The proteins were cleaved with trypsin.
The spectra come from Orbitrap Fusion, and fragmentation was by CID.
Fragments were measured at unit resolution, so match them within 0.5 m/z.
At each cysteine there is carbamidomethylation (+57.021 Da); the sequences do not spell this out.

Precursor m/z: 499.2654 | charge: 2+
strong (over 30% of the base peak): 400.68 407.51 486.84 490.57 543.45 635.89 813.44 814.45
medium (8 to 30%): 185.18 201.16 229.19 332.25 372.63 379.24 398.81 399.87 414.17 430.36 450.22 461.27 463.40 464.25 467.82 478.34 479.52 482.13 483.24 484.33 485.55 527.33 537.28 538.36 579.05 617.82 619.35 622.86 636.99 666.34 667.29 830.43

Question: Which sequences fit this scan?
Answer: ALFESAGFR (0.99)

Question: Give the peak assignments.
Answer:
ion	m/z
y(3)	379.24
y(4)	450.22
y(5)	537.28
y(6)	666.34
y(7)	813.44
y(7) 2+	407.51
b(2)	185.18
b(3)	332.25
b(4)	461.27
b(6)	619.35
precursor-H2O 2+	490.57
y(6) isotope	667.29
y(7) isotope	814.45

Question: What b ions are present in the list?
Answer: b2, b3, b4 and b6.

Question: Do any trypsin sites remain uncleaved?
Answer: None were missed.